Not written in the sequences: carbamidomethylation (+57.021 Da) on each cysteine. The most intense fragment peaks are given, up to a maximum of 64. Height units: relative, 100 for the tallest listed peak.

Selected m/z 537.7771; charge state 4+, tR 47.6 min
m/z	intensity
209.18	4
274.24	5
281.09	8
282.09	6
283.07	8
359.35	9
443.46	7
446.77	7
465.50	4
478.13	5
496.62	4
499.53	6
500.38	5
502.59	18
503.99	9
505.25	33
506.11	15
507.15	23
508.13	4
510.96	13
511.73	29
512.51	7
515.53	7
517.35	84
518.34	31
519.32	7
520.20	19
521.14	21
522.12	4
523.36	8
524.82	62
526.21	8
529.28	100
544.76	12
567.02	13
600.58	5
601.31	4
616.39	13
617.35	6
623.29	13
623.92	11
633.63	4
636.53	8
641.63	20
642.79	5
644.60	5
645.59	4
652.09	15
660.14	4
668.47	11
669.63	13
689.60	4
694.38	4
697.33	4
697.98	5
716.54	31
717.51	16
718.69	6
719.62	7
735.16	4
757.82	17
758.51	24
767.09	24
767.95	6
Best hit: AHGLEASAHEELGETVGEIAK, 99%
PTMs: none | Molecular formula: C91H146N26O34 | Mass error: +13.9 ppm | Matched intensity: 34% | Order not fixed by the main ion series: A1-H2, G3-E10, G17-K21
Peak assignments:
209.18 b2+
359.35 y7++
502.59 b10++
511.73 b15+++
517.35 y5+
518.34 y5+ M+1
544.76 b16+++
567.02 b11++
616.39 y6+
617.35 y6+ M+1
623.29 b12++
652.09 b13++
716.54 b14++
767.09 b15++

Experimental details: Recorded for this sample: organism: Azotobacter chroococcum; strain: NCIMB 8003; material: cells. The digesting enzyme was trypsin. The mass spectrometer used was Orbitrap Fusion, with CID as the fragmentation method. Fragment m/z values are accurate only to about 0.5.